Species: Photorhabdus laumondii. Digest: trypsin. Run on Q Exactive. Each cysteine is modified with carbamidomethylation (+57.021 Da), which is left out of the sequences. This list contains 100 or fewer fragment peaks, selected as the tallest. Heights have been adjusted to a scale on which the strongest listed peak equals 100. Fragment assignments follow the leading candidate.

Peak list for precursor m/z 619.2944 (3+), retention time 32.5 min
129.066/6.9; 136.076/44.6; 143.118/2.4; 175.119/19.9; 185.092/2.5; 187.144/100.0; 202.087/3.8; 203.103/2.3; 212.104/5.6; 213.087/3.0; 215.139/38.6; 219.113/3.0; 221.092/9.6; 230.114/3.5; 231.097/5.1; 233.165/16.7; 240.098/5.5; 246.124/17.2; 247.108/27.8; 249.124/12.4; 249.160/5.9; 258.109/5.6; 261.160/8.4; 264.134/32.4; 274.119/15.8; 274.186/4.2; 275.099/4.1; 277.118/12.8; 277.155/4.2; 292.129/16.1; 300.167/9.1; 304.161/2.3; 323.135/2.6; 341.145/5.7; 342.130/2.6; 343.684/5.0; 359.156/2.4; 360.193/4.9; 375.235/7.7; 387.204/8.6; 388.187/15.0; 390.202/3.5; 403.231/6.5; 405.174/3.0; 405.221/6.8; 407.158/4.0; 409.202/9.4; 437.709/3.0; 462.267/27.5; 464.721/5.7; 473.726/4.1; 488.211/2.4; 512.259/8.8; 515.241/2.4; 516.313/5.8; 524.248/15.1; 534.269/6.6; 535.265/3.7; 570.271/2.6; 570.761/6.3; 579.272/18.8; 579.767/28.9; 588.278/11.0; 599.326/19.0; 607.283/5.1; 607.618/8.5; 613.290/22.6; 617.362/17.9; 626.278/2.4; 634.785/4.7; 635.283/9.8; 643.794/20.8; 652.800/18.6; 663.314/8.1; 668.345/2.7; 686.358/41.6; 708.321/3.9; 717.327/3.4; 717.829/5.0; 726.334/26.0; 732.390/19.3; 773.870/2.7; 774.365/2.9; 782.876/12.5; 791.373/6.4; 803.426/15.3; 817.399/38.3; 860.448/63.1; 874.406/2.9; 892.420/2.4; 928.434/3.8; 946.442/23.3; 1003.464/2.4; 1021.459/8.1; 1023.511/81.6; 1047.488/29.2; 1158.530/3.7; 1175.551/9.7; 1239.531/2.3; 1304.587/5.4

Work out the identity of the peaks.
175.119 = y1+ +R; 274.186 = y2+ +V; 375.235 = y3+ +T; 462.267 = y4+ +S; 599.326 = y5+ +H; 300.167 = y5++; 686.358 = y6+ +S; 343.684 = y6++; 817.399 = y7+ +M; 409.202 = y7++; 946.442 = y8+ +E; 473.726 = y8++; 1047.488 = y9+ +T; 524.248 = y9++; 1175.551 = y10+ +Q; 588.278 = y10++; 1304.587 = y11+ +E; 652.800 = y11++; 726.334 = y12++ +F; 782.876 = y13++ +L; 292.129 = b2+ +QY; 668.345 = y6-H2O+; 928.434 = y8-H2O+; 464.721 = y8-H2O++; 515.241 = y9-H2O++; 1158.530 = y10-NH3+; 579.272 = y10-H2O++; 579.767 = y10-NH3++; 643.794 = y11-H2O++; 717.327 = y12-H2O++; 773.870 = y13-H2O++; 774.365 = y13-NH3++; 274.119 = b2-H2O+; 387.204 = b3-H2O+; 388.187 = b3-NH3+; 534.269 = b4-H2O+; 663.314 = b5-H2O+; 791.373 = b6-H2O+; 892.420 = b7-H2O+; 1021.459 = b8-H2O+; 1239.531 = b10-H2O+; 264.134 = a2+; 613.290 = parent-H2O+++; 203.103 = int TE-CO; 212.104 = int QT-H2O; 213.087 = int TE-H2O; 230.114 = int QT; 231.097 = int TE; 233.165 = int LF-CO; 240.098 = int EQ-H2O; 249.124 = int FE-CO; 249.160 = int YL-CO; 258.109 = int EQ; 261.160 = int LF; 277.118 = int FE; 277.155 = int YL; 341.145 = int EQT-H2O; 359.156 = int EQT; 390.202 = int LFE; 405.174 = int FEQ; 136.076 = imm(Y); 535.265 = b4-H2O+ 13C; 717.829 = y12-H2O++ 13C

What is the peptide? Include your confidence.
1. QYLFEQTEMSHSTVR - 0.99
Probably co-isolated: TLYGADTIVER/2 at m/z 619.33, with 215.139 = b2+; 304.161 = y2+; 403.231 = y3+; 516.313 = y4+; 617.362 = y5+; 732.390 = y6+; 803.426 = y7+; 860.448 = y8+; 1023.511 = y9+